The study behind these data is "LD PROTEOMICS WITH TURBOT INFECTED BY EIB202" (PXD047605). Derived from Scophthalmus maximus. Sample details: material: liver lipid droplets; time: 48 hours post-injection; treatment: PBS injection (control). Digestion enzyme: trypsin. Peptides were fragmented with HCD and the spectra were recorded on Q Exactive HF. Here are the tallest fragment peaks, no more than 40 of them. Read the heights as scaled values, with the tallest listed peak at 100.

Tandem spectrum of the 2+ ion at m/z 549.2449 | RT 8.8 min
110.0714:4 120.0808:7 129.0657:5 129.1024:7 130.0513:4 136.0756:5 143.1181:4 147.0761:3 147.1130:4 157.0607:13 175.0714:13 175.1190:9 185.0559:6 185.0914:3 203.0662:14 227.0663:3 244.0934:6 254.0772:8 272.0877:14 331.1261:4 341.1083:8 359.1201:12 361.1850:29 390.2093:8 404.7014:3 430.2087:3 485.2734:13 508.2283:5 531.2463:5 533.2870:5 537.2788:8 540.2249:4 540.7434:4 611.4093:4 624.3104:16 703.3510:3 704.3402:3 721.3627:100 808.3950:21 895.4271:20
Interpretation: N(deam)SSSPSFSQR
Conf.: 99%
Modified residues: deamidation on N1; Formula: C44H68N14O19; Explained intensity: 71%; Bond coverage: 7 of 9; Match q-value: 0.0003; Observed mass: 1096.475 Da; Stretches of unproven order: N1-S2, S8-Q9
Fragment assignments:
110.0714 4 n/a
120.0808 7 Imm-F
129.0657 5 n/a
129.1024 7 n/a
130.0513 4 n/a
136.0756 5 n/a
143.1181 4 n/a
147.0761 3 n/a
147.1130 4 n/a
157.0607 13 n/a
175.0714 13 a2
175.1190 9 y1
185.0559 6 b2-18
185.0914 3 int(SP)
203.0662 14 b2
227.0663 3 n/a
244.0934 6 n/a
254.0772 8 n/a
272.0877 14 b3-18
331.1261 4 n/a
341.1083 8 n/a
359.1201 12 b4-18
361.1850 29 y6^2
390.2093 8 y3
404.7014 3 y7^2
430.2087 3 n/a
485.2734 13 n/a
508.2283 5 n/a
531.2463 5 n/a
533.2870 5 n/a
537.2788 8 y4
540.2249 4 n/a
540.7434 4 n/a
611.4093 4 n/a
624.3104 16 y5
703.3510 3 y6-18
704.3402 3 y6-17
721.3627 100 y6
808.3950 21 y7
895.4271 20 y8